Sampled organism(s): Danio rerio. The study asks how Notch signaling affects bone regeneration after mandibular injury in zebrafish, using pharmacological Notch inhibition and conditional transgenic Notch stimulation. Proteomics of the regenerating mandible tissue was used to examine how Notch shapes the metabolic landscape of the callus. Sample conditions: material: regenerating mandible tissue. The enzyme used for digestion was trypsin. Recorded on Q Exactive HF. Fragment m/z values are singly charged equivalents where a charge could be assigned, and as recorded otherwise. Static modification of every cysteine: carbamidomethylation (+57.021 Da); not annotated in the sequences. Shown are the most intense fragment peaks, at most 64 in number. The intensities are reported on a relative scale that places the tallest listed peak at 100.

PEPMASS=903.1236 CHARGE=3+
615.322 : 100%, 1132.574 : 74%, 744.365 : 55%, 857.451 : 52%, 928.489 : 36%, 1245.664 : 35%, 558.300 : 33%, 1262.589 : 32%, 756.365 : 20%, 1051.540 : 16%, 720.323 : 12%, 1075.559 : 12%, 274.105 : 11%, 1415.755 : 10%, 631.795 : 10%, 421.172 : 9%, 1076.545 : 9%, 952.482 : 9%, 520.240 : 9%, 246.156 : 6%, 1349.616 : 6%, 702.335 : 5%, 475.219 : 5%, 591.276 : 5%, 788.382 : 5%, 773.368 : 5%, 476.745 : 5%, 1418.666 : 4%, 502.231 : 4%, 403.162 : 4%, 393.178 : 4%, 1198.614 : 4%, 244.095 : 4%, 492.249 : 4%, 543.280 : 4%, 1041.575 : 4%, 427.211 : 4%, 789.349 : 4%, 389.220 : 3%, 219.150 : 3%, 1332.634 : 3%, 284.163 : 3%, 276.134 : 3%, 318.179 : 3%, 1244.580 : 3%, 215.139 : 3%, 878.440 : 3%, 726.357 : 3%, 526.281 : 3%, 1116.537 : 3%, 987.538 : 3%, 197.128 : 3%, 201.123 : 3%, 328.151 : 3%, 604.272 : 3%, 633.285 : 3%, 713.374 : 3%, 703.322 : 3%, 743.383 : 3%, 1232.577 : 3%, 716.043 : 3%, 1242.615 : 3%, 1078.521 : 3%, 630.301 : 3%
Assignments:
mz,ion
201.12,int. SI
246.16,y2
274.11,b3
276.13,int. GFA
318.18,int. FVA
389.22,int. LGFA
393.18,a4
403.16,b4-H2O
421.17,b4
492.25,a5
502.23,b5-H2O
520.24,b5
558.30,y5
591.28,b6
615.32,y6
720.32,b7
726.36,y7-H2O
744.37,y7
789.35,b8-H2O
857.45,y8
928.49,y9
1075.56,y10
1078.52,b11
1132.57,y11
1245.66,y12
1349.62,b14
1415.76,y14
Suggested sequence: SADFVAESIGTDVGILGFAIEGPSQAR (confidence 99%)
Mods: none
Molecular formula: C119H187N31O41
Precursor mass error: -0.4 ppm
Matched intensity: 71%
Bond coverage: 17 of 26
From protein: Filamin-B isoform X1 (flnba, A0AC58GU10)
Position in protein: 567-593
Observed mass: 2706.349 Da
Order not fixed by the main ion series: S1-D3, S8-T11, D12-V13, P23-Q25, A26-R27